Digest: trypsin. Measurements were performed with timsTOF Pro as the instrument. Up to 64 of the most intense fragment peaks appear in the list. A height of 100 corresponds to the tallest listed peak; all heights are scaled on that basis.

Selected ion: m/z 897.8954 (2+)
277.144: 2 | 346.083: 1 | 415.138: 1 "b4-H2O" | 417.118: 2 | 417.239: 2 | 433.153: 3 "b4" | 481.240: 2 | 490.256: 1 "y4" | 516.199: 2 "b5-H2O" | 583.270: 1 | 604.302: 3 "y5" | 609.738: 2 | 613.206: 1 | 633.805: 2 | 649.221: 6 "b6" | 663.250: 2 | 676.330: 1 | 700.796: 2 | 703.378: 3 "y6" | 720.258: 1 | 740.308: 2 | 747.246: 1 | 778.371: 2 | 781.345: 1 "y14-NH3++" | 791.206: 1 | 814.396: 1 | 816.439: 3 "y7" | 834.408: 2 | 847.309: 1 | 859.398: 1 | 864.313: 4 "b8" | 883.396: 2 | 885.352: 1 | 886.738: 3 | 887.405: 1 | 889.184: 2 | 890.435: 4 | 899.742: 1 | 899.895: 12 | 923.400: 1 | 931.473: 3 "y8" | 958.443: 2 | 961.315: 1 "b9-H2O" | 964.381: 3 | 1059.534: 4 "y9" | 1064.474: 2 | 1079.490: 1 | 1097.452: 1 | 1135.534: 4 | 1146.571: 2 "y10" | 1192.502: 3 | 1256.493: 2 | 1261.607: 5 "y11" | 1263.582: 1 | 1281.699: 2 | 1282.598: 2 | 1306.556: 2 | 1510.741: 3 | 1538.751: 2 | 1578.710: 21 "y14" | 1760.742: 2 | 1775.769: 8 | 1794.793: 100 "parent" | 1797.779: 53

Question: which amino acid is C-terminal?
It is arginine (R).

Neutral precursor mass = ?
It is 1793.776 Da, since (m/z − 1.00728) × 2 gives that value.

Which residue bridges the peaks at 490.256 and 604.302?
Delta = 114.046; match: asparagine (N) (residue mass 114.043).

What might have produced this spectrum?
TDTDTDSQDLVNDISR
Posterior probability: 99%
Next best: none in contention

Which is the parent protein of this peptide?
Nuclear architecture-related protein 1 (PDIGIT_LOCUS510, A0A9W4U140), residues 593 to 608.

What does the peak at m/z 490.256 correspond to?
What appears at m/z 490.256 is y4, namely the last 4 residues (DISR), charge 1+.

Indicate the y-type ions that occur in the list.
y4, y5, y6, y7, y8, y9, y10, y11 and y14.

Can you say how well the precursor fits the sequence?
A theoretical m/z of 897.9030 puts the error at -8.5 ppm.